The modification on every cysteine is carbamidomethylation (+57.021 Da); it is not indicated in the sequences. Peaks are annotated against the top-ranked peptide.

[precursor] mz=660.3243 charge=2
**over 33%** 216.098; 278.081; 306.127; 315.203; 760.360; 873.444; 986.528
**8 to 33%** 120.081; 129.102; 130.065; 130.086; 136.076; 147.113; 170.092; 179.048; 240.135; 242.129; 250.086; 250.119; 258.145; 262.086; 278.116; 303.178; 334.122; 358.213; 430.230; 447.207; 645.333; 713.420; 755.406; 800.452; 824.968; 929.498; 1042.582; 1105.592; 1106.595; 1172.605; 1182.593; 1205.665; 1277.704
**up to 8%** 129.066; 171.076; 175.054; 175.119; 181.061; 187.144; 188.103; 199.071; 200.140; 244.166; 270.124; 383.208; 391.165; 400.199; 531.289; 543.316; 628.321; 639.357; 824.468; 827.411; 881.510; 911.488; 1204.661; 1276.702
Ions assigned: 873.44: y8 | 986.53: y9 | 306.13: a2 | 760.36: y7 | 334.12: b2 | 645.33: y6 | 447.21: b3 | 1172.61: y10 | 303.18: y3 | 270.12: b2-CH4SO | 383.21: b3-CH4SO | 175.12: y1 | 628.32: parent-CH4SO²⁺ | 531.29: y5
Best match: M(ox)WILDNVEGAR - 75% / MW(ox)ILDNVEGAR - 25%

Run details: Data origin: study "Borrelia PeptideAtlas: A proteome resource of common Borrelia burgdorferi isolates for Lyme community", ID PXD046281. Taxon: Borreliella burgdorferi.